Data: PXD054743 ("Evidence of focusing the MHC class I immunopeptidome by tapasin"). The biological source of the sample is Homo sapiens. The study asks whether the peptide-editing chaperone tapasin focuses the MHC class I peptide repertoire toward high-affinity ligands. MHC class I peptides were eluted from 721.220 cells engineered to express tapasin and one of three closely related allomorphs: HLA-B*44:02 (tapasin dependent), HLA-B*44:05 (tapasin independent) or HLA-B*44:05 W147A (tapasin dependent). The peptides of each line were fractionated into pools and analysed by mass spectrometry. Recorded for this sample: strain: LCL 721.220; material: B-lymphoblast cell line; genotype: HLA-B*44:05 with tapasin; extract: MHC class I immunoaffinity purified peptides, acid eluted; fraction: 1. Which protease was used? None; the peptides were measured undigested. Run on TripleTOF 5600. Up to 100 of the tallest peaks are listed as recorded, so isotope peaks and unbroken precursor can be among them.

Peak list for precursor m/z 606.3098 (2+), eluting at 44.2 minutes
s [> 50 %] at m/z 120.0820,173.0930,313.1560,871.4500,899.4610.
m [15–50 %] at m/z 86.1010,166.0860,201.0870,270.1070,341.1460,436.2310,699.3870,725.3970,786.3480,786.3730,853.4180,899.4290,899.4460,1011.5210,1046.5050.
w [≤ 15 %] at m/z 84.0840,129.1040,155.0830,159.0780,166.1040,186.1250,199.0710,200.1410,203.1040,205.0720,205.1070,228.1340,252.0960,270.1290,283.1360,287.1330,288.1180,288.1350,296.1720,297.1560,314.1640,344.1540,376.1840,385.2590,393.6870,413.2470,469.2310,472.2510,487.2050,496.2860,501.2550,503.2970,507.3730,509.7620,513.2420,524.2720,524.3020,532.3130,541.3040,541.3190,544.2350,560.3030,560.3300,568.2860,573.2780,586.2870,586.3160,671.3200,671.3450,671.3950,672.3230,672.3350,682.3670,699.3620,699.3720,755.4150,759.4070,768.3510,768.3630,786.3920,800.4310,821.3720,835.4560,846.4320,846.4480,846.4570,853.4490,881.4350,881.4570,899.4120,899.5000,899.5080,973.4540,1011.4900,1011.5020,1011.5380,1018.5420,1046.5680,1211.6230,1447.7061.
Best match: AESAQGKNIFF
Match confidence: 0.99
Modifications: none | Molecular formula: C55H82N14O17 | Calculated mass: 1210.5982 Da | Precursor error: +5.6 ppm | Share of listed intensity explained: 50% | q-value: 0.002 | Source protein: Serpin B10 (SERPINB10, P48595) | Protein positions: 20-30 | Observed mass: 1210.605 Da | Stretches of unproven order: A1-E2
What each peak is: 166.0860 y1; 313.1560 y2; 725.3970 y6; 853.4490 y7; 1011.5210 y9; 201.0870 b2; 288.1180 b3; 487.2050 b5; 544.2350 b6; 672.3350 b7; 786.3730 b8; 393.6870 b8²⁺; 899.4610 b9; 1046.5050 b10; 270.1070 b3-H2O; 341.1460 b4-H2O; 768.3630 b8-H2O; 881.4570 b9-H2O; 173.0930 a2; 159.0780 internal SA; 186.1250 internal GK; 200.1410 internal NI-CO; 228.1340 internal NI; 287.1330 internal SAQ; 344.1540 internal SAQG; 413.2470 internal GKNI; 503.2970 internal KNIF; 120.0820 imm. F; 288.1350 internal SAQ iso1